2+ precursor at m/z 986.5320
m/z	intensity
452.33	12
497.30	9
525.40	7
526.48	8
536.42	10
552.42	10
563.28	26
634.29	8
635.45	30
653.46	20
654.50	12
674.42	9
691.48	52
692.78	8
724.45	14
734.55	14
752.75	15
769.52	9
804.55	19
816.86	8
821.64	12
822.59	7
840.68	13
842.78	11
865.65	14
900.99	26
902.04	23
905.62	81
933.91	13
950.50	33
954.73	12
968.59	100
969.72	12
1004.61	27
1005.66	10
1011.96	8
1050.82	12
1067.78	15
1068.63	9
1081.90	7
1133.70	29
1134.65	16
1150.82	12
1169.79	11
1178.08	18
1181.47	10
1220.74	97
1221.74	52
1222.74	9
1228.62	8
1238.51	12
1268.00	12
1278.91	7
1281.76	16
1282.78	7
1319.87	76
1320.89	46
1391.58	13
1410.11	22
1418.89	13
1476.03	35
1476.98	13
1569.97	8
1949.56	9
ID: VGLGGLGVVSEVTLQC(cam)VER (confident, 99%)
Calculated monoisotopic mass: 1971.0459 Da
Mass error: +1.8 ppm
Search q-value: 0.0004
Precursor neutral mass: 1971.049 Da
Peak labels: 968.59 is b11; 1220.74 is y10; 905.62 is y7; 1319.87 is y11; 1221.74 is y10 isotope; 691.48 is y5; 1320.89 is y11 isotope; 1476.03 is y13; 635.45 is b8-H2O; 1133.70 is y9; 1004.61 is y8; 563.28 is y4; 1410.11 is b15; 653.46 is b8; 804.55 is y6; 1281.76 is b14; 1134.65 is y9 isotope; 1067.78 is b12; 752.75 is b9; 734.55 is b9-H2O; 1418.89 is y12; 1476.98 is y13 isotope; 821.64 is b10-H2O; 1150.82 is b13-H2O; 969.72 is b11 isotope; 536.42 is b7-H2O; 1005.66 is y8 isotope; 1068.63 is b12 isotope; 497.30 is b6; 674.42 is y5-NH3; 526.48 is a7; 1569.97 is b16; 1282.78 is b14 isotope; 822.59 is b10-H2O isotope

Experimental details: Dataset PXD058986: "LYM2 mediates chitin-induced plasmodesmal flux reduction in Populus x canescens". The sample analysed here came from Populus tremula x Populus alba. Conditions of this sample: strain: INRA 717-1B4; material: leaf; extract: chitin bead affinity pull-down, SDS-PAGE gel slice in-gel tryptic digest. Protein cleavage by trypsin. The instrument was LTQ Orbitrap Velos. Fragments were measured at unit resolution, so match them within 0.5 m/z.